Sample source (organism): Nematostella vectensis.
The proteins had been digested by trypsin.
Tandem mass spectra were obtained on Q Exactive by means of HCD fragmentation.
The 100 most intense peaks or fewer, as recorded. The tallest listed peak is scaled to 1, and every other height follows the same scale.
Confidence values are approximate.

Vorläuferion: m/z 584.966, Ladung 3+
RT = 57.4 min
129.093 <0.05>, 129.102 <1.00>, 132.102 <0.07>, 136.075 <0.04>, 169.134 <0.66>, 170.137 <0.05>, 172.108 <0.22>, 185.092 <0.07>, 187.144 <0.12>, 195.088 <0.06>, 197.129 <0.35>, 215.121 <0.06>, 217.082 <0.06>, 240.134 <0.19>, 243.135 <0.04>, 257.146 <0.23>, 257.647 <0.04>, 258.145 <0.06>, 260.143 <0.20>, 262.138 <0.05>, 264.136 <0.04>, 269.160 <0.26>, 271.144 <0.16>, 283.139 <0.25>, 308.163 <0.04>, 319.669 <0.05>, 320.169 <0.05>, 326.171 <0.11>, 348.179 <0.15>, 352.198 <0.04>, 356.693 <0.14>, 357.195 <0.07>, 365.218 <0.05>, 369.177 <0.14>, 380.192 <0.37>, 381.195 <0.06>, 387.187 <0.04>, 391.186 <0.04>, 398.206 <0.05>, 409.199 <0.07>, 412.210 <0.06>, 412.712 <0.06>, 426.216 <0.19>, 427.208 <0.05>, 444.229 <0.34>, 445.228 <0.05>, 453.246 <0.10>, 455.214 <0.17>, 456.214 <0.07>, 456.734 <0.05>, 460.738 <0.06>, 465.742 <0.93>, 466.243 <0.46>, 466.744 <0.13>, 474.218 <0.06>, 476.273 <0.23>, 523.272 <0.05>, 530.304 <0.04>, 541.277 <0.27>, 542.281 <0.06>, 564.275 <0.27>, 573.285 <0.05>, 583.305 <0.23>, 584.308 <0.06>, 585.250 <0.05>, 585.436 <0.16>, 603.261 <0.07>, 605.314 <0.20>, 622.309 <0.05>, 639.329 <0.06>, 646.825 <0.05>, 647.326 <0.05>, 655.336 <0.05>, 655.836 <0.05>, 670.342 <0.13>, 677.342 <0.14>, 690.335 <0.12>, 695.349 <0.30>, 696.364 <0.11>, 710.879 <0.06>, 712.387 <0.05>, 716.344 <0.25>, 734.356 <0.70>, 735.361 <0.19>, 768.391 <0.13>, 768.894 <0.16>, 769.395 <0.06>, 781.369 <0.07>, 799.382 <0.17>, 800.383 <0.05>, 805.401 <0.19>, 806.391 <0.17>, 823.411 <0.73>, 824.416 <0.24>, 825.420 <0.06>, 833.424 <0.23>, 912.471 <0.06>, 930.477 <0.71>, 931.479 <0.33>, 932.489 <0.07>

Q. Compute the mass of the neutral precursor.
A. 1751.876 Da, obtained as 3 × (m/z − 1.00728).

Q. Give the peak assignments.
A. 132.102: y1; 348.179: y3; 476.273: y4; 605.314: y5; 734.356: y6; 833.424: y7; 930.477: y8; 465.742: y8^2; 655.336: y12^2; 260.143: b2; 444.229: b4; 541.277: b5; 271.144: b5^2; 319.669: b6^2; 695.349: b7; 823.411: b8; 412.210: b8^2; 460.738: b9^2; 243.135: y2-18; 716.344: y6-18; 912.471: y8-18; 456.734: y8-18^2; 646.825: y12-17^2; 690.335: y13-17^2; 426.216: b4-18; 523.272: b5-18; 262.138: b5-18^2; 677.342: b7-18; 805.401: b8-18; 806.391: b8-17; 169.134: int. PV-28; 185.092: int. PS; 197.129: int. PV; 217.082: int. SE; 240.134: int. EK-18; 258.145: int. EK; 283.139: int. PGQ; 326.171: int. PVE; 369.177: int. EEK-18; 380.192: int. PPGQ; 387.187: int. EEK; 455.214: int. PVEE; 474.218: int. EEKS; 564.275: int. PSPPGQ; 583.305: int. PVEEK; 670.342: int. PVEEKS; 170.137: int. PV-28 13C; 381.195: int. PPGQ 13C; 412.712: b8^2 13C; 445.228: b4 13C; 456.214: int. PVEE 13C; 466.243: y8^2 13C; 466.744: y8^2 13C2; 542.281: b5 13C; 584.308: int. PVEEK 13C; 647.326: y12-17^2 13C; 655.836: y12^2 13C; 735.361: y6 13C; 824.416: b8 13C; 825.420: b8 13C2; 931.479: y8 13C; 932.489: y8 13C2

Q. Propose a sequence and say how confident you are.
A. KMPSPPGQPVEEKSEL
Probability correct: 99%

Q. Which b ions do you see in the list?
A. b2, b4, b5, b6, b7, b8 and b9.

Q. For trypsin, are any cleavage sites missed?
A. No cut occurred after K1 and K13, so the count is 2.